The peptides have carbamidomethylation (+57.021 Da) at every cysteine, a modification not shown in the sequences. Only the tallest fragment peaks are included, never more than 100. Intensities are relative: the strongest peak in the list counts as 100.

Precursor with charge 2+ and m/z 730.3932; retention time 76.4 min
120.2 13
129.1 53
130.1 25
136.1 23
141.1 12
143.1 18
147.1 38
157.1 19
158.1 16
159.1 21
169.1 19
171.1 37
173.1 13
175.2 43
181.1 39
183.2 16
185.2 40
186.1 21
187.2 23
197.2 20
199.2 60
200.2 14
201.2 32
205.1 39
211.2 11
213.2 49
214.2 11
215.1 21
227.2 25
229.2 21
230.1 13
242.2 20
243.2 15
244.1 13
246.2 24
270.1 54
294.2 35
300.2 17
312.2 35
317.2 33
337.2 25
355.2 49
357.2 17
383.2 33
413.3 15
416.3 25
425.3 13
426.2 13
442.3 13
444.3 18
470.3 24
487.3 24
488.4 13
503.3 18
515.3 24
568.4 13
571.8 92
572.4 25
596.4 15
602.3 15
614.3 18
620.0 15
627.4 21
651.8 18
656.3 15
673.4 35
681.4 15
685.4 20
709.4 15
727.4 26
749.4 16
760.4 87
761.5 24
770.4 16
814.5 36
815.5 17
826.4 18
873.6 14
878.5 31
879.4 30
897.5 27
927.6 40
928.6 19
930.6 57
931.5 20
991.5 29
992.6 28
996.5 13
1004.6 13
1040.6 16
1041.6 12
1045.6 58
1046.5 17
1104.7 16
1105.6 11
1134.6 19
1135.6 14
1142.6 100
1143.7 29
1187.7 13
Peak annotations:
147.1 → y1 +K
246.2 → y2 +V
317.2 → y3 +A
416.3 → y4 +V
487.3 → y5 +A
673.4 → y7 +GE
337.2 → y7 2+
760.4 → y8 +S
873.6 → y9 +L
930.6 → y10 +G
1045.6 → y11 +D
1142.6 → y12 +P
571.8 → y12 2+
205.1 → b2 +FG
129.1 → y1-H2O
229.2 → y2-NH3
470.3 → y5-NH3
187.2 → b2-H2O
826.4 → b9-H2O
300.2 → b3-H2O or y3-NH3
761.5 → y8 M+1
931.5 → y10 M+1
1046.5 → y11 M+1
Proposed peptides:
#1 FGIPDGLSGEAVAVK - 0.99
Modifications: none
Formula: C66H106N16O21
Monoisotopic mass: 1458.7718 Da
Intensity explained: 34%
Backbone bonds with an ion: 12 of 14
Protein match: Beta-lactamase (MSMEG_6822, A0R788)
Position in protein: 231-245
Measured neutral mass: 1458.772 Da

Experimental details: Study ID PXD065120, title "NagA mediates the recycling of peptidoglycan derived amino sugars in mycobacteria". This one is from Mycolicibacterium smegmatis. Sample details: material: whole cells; medium: Middlebrook 7H9; time: mid-exponential phase (OD600 0.8); genotype: nagA deletion mutant. Proteins were cut into peptides with trypsin. Run on Orbitrap Fusion. MS2 resolution: low (0.5 m/z tolerance).